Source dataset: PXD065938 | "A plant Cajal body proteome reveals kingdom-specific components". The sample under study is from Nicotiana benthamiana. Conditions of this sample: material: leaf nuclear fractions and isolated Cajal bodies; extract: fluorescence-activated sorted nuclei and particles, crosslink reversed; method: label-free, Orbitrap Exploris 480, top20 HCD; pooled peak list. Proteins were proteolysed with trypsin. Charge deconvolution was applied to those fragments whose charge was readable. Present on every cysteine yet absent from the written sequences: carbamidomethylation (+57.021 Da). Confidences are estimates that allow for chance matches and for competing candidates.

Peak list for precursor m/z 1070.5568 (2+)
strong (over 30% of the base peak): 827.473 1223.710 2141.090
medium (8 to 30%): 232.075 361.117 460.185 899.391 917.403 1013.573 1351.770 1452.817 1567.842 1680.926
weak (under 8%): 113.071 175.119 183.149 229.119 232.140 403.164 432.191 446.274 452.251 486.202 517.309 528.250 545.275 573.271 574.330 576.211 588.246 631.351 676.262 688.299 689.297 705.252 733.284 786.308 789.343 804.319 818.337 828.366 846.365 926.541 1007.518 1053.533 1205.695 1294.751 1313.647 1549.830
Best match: [Carbamyl]-GMEVIDTGAPISVPVGGATLGR (very likely)
Formula: C91H154N26O31S
Monoisotopic mass: 2139.0994 Da
Backbone bonds with an ion: 17 of 21
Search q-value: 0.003
Measured neutral mass: 2139.099 Da
Assignments: y1 175.119, internal EV 229.119, b2 232.075, y2 232.140, b3 361.117, a4 432.191, y4 446.274, b4 460.185, y5 517.309, a5 545.275, b5 573.271, y6 574.330, y7 631.351, b6 688.299, b7 789.343, y9 827.473, b8 846.365, b9-H2O 899.391, b9 917.403, y10 926.541, y11 1013.573, y13-H2O 1205.695, y13 1223.710, y14 1294.751, b13 1313.647, y15 1351.770, y16 1452.817, y17-H2O 1549.830, y17 1567.842, y18 1680.926